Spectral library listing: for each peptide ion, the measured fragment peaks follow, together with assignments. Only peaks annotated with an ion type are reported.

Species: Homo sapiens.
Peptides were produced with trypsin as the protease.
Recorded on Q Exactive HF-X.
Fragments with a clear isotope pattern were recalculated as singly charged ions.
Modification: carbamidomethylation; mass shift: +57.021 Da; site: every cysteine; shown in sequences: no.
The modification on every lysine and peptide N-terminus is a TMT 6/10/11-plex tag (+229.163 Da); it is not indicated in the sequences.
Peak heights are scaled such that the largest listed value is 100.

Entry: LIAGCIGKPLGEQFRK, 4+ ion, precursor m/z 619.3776
120.081 <12.3%> immonium F;
133.043 <6.2%> immonium C(cam);
230.171 <100.0%> whole tag;
315.260 <13.2%> a1;
343.255 <24.5%> b1;
376.276 <32.8%> y1;
428.345 <3.5%> a2;
456.339 <14.7%> b2;
515.351 <4.8%> y2-NH3;
527.375 <10.5%> b3;
584.398 <9.6%> b4;
662.420 <4.4%> y3-NH3;
716.434 <6.4%> a5;
744.427 <13.0%> b5;
807.505 <11.6%> y4;
809.494 <4.5%> y10^2;
993.569 <5.5%> y6;
1186.681 <7.7%> y8-NH3;
1203.708 <38.2%> y8;
1243.798 <8.2%> a8;
1271.793 <24.0%> b8;
1667.996 <4.4%> b12;
1731.072 <3.6%> y11;
1948.123 <6.4%> y13;
2019.161 <24.1%> y14;
2132.245 <22.2%> y15
Chance of being right: 99%

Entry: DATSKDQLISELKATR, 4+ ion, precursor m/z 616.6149
158.093 <2.2%> y1-NH3;
175.119 <13.2%> y1;
230.171 <23.6%> whole tag;
345.198 <7.2%> b1;
347.205 <2.1%> y3;
416.236 <2.7%> b2;
517.284 <2.4%> b3;
600.394 <1.5%> internal ELK;
687.429 <4.3%> internal SELK;
817.549 <8.2%> y5;
1016.598 <2.8%> y7-NH3;
1033.624 <7.6%> y7;
1076.602 <19.4%> b6;
1146.709 <5.8%> y8;
1176.665 <1.8%> a7;
1204.661 <17.8%> b7;
1259.794 <2.4%> y9;
1289.750 <5.1%> a8;
1317.746 <12.6%> b8;
1370.830 <3.3%> y10-NH3;
1387.853 <7.0%> y10;
1430.830 <3.9%> b9;
1646.907 <3.8%> b11;
2463.446 <100.0%> p
Chance of being right: 99%

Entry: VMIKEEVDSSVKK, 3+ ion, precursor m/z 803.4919
102.055 <1.3%> immonium E;
230.171 <28.9%> whole tag;
301.245 <4.7%> a1;
329.240 <7.6%> b1;
376.277 <6.6%> y1;
460.281 <5.2%> b2;
573.366 <2.2%> b3;
733.536 <3.3%> y2;
832.604 <1.6%> y3;
919.635 <2.2%> y4;
930.625 <1.9%> b4;
1006.669 <22.2%> y5;
1059.666 <2.6%> b5;
1121.699 <3.0%> y6;
1160.714 <1.5%> a6;
1188.710 <7.0%> b6;
1220.765 <2.4%> y7;
1259.786 <1.0%> a7;
1287.781 <2.1%> b7;
1349.807 <2.3%> y8;
1402.806 <12.8%> b8;
1478.852 <2.2%> y9;
1576.871 <1.2%> b10;
1836.113 <2.8%> y10;
1949.197 <2.3%> y11;
2033.201 <1.3%> b12;
2080.235 <8.5%> y12;
2408.470 <100.0%> p
Chance of being right: 99%

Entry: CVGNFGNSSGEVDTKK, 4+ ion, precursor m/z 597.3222
102.055 <5.7%> immonium E;
120.081 <100.0%> immonium F;
172.072 <9.8%> internal GN;
187.072 <5.5%> internal GE;
202.083 <5.8%> internal NS;
230.171 <97.5%> whole tag;
362.207 <7.4%> a1;
376.277 <33.0%> y1;
390.202 <34.4%> b1;
461.275 <6.2%> a2;
489.271 <31.6%> b2;
546.292 <35.1%> b3;
632.341 <15.2%> a4;
660.335 <99.3%> b4;
733.535 <7.6%> y2;
779.409 <12.8%> a5;
807.404 <26.4%> b5;
834.584 <62.4%> y3;
847.400 <5.3%> b6-NH3;
864.426 <21.4%> b6;
949.611 <42.9%> y4;
978.470 <6.0%> b7;
1048.680 <45.2%> y5;
1177.724 <19.6%> y6;
1234.743 <65.8%> y7;
1321.776 <44.5%> y8;
1408.810 <25.6%> y9;
1505.831 <8.5%> y10-NH3;
1522.852 <6.7%> y10;
1562.849 <9.9%> y11-NH3;
1579.873 <7.4%> y11
Chance of being right: 99%

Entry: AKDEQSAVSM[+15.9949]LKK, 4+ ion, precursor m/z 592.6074
101.071 <10.9%> immonium Q;
230.171 <100.0%> whole tag;
273.213 <14.4%> a1;
301.208 <7.9%> b1;
376.277 <33.6%> y1;
733.536 <8.5%> y2;
773.494 <76.0%> b3;
846.621 <10.5%> y3;
874.543 <9.3%> a4;
902.537 <20.7%> b4;
929.659 <9.0%> y4-CH4SO;
1002.601 <13.3%> a5;
1016.690 <26.4%> y5-CH4SO;
1030.595 <22.2%> b5;
1089.633 <14.3%> a6;
1099.618 <7.8%> b6-H2O;
1115.760 <11.8%> y6-CH4SO;
1117.627 <24.6%> b6;
1160.671 <17.9%> a7;
1170.657 <9.2%> b7-H2O;
1186.796 <11.0%> y7-CH4SO;
1188.666 <50.1%> b7;
1259.741 <8.9%> a8;
1273.830 <14.2%> y8-CH4SO;
1287.735 <30.2%> b8;
1346.772 <7.2%> a9;
1356.758 <7.2%> b9-H2O;
1374.767 <11.7%> b9;
1401.891 <8.0%> y9-CH4SO;
1530.933 <12.0%> y10-CH4SO;
2367.417 <46.0%> p
Chance of being right: 99%